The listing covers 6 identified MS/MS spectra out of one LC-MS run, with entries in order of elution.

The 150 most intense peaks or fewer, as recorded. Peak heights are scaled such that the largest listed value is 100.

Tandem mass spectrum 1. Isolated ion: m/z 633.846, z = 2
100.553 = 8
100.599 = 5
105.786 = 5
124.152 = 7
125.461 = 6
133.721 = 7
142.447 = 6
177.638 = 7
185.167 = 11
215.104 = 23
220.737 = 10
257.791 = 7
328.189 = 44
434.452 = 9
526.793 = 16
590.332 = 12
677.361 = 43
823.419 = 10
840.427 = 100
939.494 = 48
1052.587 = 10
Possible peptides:
#1 VDIVYSSNNKK (fairly confident, 90%)
Fragment annotation: 840.427 = y7, 939.494 = y8, 328.189 = b3, 677.361 = b6, 215.104 = b2, 526.793 = y9(2+), 590.332 = y5, 1052.587 = y9

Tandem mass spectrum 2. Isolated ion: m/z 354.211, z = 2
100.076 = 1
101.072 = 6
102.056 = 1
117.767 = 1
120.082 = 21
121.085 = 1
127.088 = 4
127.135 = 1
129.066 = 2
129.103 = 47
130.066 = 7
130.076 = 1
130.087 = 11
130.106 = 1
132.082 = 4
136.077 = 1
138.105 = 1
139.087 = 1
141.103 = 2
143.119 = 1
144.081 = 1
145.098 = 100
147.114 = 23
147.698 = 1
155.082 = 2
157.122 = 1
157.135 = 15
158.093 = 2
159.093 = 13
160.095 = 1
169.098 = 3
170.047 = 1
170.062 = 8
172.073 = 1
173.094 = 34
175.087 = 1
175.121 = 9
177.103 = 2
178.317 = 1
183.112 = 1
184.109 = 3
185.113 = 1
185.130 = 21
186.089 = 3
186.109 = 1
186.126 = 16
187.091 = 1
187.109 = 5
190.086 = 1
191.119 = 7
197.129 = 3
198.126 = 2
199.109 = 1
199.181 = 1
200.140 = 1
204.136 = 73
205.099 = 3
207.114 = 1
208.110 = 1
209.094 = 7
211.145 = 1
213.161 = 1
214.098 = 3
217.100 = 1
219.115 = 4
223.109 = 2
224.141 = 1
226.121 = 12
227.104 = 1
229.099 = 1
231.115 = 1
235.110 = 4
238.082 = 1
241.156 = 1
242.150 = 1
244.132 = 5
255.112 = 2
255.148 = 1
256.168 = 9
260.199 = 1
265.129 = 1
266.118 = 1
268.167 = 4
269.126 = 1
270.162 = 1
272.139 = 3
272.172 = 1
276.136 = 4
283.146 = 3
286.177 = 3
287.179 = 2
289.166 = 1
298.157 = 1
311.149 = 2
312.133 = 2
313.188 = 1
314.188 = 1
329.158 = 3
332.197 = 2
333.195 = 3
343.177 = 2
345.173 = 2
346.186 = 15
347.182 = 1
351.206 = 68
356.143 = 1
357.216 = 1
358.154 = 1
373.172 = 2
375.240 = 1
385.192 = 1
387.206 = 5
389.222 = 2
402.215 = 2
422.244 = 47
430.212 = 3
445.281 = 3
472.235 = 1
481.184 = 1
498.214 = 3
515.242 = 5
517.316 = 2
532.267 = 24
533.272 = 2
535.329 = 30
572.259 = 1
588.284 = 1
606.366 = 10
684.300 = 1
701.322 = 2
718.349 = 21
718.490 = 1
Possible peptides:
#1 TALAFGK (confident, 99%)
Fragment annotation: 145.098 = a2, 204.136 = y2, 351.206 = y3, 129.103 = y1-18, 422.244 = y4, 173.094 = b2, 535.329 = y5, 147.114 = y1, 120.082 = imm(F), 185.130 = internal AL, 186.126 = y2-18, 157.135 = internal AL-28, 130.087 = y1-17, 606.366 = y6, 256.168 = internal ALA, 191.119 = internal AF-28, 187.109 = y2-17, 276.136 = internal AFG, 268.167 = y5(2+), 219.115 = internal AF, 205.099 = internal FG, 286.177 = b3, 333.195 = y3-18, 155.082 = b2-18, 389.222 = internal LAFG, 332.197 = internal LAF, 177.103 = internal FG-28, 357.216 = b4, 121.085 = imm(F) M+1

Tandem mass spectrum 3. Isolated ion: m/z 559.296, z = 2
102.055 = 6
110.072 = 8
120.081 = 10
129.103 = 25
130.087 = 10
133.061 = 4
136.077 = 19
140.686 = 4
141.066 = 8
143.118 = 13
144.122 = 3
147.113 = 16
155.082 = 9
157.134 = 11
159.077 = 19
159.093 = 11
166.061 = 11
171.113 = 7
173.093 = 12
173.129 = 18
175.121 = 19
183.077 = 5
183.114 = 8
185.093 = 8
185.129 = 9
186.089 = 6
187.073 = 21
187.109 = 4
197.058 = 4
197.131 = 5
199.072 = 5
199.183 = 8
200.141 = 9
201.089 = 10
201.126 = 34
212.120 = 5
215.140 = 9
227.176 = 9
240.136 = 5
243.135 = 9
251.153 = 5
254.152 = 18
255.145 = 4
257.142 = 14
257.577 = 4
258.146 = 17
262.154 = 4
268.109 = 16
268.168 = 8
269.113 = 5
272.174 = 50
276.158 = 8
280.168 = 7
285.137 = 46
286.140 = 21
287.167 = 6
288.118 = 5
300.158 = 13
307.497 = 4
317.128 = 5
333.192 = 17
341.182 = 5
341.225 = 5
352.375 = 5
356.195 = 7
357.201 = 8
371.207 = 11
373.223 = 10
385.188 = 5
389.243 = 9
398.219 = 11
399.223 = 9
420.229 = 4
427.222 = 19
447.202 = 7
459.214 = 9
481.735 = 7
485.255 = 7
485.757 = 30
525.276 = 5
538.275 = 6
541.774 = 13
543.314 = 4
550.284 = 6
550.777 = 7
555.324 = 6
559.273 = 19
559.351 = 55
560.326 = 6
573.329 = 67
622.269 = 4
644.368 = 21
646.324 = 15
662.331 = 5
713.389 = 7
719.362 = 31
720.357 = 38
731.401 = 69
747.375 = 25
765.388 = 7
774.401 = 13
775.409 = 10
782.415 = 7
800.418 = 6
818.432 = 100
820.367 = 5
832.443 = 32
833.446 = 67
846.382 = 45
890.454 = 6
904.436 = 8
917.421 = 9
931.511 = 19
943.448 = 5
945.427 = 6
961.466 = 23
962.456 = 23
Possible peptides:
#1 ADLSSAPSIEK (confident, 99%)
Fragment annotation: 818.432 = y8, 731.401 = y7, 573.329 = y5, 129.103 = y1-18, 187.073 = b2, 644.368 = y6, 159.077 = a2, 427.222 = internal PSIE, 931.511 = y9, 258.146 = y2-18, 147.113 = y1, 300.158 = b3, 130.087 = y1-17, 389.243 = y3, 276.158 = y2, 357.201 = y7-18(2+), 550.777 = precursor-17(2+), 713.389 = y7-18, 800.418 = y8-18, 555.324 = y5-18, 287.167 = y5(2+), 550.284 = precursor-18(2+), 102.055 = imm(E)

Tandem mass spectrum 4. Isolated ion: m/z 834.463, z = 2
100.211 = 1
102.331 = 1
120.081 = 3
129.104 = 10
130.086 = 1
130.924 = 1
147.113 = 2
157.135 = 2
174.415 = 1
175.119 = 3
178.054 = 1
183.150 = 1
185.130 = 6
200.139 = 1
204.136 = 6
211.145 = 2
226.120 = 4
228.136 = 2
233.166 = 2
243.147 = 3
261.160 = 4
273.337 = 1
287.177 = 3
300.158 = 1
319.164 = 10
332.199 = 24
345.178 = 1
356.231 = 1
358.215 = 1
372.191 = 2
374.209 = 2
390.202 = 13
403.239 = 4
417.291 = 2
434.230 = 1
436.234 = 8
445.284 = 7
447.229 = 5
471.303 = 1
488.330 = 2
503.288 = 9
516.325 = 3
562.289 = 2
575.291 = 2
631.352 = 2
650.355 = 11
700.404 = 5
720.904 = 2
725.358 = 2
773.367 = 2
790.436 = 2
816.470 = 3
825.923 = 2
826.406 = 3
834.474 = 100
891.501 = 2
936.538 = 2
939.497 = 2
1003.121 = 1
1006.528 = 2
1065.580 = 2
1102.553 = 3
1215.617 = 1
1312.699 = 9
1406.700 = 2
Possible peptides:
#1 INKPIYLTYQAESK (fairly confident, 90%)
Fragment annotation: 129.104 = y1-18, 1312.699 = y11, 826.406 = y7, 1102.553 = y9, 725.358 = y6, 939.497 = y8, 147.113 = y1, 720.904 = y12(2+), 228.136 = b2, 562.289 = y5, 1215.617 = y10, 356.231 = b3, 434.230 = y4, 345.178 = y3-18, 200.139 = a2, 130.086 = y1-17

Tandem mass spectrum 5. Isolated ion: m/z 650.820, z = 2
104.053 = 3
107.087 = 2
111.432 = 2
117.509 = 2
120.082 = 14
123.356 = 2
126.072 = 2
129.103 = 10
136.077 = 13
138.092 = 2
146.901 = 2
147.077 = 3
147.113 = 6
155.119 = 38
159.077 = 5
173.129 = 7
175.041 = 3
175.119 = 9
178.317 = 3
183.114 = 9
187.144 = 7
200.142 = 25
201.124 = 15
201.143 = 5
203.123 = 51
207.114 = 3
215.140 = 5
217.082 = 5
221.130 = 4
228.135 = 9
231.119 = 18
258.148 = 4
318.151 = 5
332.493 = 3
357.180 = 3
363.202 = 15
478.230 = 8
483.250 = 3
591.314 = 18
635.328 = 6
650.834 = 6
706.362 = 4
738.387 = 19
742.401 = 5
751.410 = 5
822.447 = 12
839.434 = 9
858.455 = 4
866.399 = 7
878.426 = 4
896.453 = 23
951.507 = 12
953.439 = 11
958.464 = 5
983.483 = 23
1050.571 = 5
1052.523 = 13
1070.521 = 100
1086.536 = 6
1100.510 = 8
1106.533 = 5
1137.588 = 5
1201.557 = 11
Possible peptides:
#1 VMSSGTFLDTSR (confident, 99%)
Fragment annotation: 1070.521 = y10, 203.123 = a2, 896.453 = y8, 983.483 = y9, 738.387 = y6, 231.119 = b2, 591.314 = y5, 363.202 = y3, 120.082 = imm(F), 1052.523 = y10-18, 1201.557 = y11, 839.434 = y7, 175.119 = y1, 478.230 = y4, 217.082 = internal DT, 318.151 = b3, 159.077 = internal GT, 104.053 = imm(M)

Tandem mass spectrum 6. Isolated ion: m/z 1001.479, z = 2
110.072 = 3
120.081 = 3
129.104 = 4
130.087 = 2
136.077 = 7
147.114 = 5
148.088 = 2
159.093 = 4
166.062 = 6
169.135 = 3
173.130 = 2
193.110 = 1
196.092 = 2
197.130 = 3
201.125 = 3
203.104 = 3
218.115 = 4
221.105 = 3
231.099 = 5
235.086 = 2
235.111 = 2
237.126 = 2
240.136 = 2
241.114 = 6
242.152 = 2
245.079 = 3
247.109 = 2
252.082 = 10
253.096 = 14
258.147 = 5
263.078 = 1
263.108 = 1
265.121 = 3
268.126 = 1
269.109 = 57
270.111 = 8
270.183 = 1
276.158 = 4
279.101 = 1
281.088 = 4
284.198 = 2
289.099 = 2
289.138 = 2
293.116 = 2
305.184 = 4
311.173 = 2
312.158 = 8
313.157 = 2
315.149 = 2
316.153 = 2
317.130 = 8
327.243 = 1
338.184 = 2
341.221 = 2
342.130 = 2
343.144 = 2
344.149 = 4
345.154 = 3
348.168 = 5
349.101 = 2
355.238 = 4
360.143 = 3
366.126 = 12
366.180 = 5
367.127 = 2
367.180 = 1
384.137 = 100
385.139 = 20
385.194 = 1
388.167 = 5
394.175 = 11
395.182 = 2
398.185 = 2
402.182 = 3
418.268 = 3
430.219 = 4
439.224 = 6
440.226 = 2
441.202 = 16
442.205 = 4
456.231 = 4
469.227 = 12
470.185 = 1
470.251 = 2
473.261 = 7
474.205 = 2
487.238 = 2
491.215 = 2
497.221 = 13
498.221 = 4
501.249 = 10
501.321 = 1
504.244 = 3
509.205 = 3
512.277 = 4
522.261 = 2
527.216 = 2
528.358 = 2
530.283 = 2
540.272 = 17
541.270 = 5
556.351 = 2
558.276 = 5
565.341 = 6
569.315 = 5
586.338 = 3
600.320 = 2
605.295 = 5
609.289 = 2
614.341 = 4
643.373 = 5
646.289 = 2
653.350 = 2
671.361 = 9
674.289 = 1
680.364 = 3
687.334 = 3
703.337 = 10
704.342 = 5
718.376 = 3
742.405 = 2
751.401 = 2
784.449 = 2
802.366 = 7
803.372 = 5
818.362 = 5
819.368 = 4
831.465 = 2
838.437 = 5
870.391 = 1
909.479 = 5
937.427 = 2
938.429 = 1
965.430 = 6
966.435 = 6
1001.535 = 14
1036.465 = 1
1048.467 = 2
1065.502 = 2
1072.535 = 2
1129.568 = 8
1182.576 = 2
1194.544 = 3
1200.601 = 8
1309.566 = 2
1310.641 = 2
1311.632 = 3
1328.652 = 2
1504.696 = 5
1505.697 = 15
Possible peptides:
#1 TEEAGWQAGYASADFLGTK (fairly confident, 90%)
Fragment annotation: 1129.568 = y11, 1200.601 = y12, 136.077 = imm(Y), 565.341 = y5, 231.099 = b2, 147.114 = y1, 838.437 = y8, 909.479 = y9, 129.104 = y1-18, 159.093 = imm(W), 305.184 = y3, 360.143 = b3, 203.104 = a2, 120.081 = imm(F), 1311.632 = y13-17, 680.364 = y6, 418.268 = y4, 130.087 = y1-17, 751.401 = y7, 1182.576 = y12-18, 646.289 = a6, 1310.641 = y13-18, 1328.652 = y13, 342.130 = b3-18, 1072.535 = y10, 470.185 = b5-18, 674.289 = b6

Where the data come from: The peptides result from digestion with trypsin. Peptides were fragmented with HCD and the spectra were recorded on Orbitrap Fusion Lumos.